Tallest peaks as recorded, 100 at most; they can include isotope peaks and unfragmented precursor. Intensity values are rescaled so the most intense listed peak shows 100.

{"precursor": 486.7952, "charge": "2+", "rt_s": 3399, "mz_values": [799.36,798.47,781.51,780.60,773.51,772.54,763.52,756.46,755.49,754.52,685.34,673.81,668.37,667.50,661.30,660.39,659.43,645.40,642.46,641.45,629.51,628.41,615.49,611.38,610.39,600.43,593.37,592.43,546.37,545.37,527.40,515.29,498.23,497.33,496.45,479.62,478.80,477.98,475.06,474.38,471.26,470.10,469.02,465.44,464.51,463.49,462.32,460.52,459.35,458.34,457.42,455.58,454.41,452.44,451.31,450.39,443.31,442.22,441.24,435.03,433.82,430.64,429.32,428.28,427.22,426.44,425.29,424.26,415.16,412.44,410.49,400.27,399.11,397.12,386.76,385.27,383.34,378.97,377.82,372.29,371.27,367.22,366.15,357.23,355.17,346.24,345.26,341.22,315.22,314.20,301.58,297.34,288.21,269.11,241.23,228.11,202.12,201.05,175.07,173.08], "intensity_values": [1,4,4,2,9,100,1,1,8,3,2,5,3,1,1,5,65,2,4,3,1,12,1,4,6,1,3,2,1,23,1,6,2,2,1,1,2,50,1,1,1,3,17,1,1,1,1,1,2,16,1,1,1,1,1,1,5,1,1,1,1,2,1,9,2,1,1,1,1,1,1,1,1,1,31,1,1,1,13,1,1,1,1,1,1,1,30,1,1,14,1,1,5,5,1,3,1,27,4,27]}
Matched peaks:
175.07 → y1+
288.21 → y2+
345.26 → y3+
458.34 → y4+
545.37 → y5+
659.43 → y6+
772.54 → y7+
386.76 → y7++
443.31 → y8++
201.05 → b2+
314.20 → b3+
428.28 → b4+
515.29 → b5+
628.41 → b6+
798.47 → b8+
641.45 → y6-H2O+
642.46 → y6-NH3+
754.52 → y7-H2O+
755.49 → y7-NH3+
377.82 → y7-H2O++
497.33 → b5-H2O+
610.39 → b6-H2O+
668.37 → b7-NH3+
781.51 → b8-NH3+
173.08 → a2+
477.98 → precursor-H2O++
429.32 → b4+ isotope
459.35 → y4+ isotope
546.37 → y5+ isotope
629.51 → b6+ isotope
660.39 → y6+ isotope
756.46 → y7-NH3+ isotope
773.51 → y7+ isotope
799.36 → b8+ isotope
Best hit: SLLNSLGLR
Certainty: high
Formula: C42H77N13O13
Calculated mass: 971.5764 Da
Explained intensity: 83%
Bonds covered: 8 of 8
Neutral mass: 971.576 Da
Order not shown by the fragments: none

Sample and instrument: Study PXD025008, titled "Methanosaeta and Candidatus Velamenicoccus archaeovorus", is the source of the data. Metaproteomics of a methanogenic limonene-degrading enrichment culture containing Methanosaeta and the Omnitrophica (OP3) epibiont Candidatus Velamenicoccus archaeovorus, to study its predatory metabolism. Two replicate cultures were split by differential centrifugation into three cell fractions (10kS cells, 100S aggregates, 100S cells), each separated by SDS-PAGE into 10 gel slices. Enzyme: trypsin. Instrument and fragmentation method: LTQ Orbitrap Velos, CID. Fragment m/z values are accurate only to about 0.5.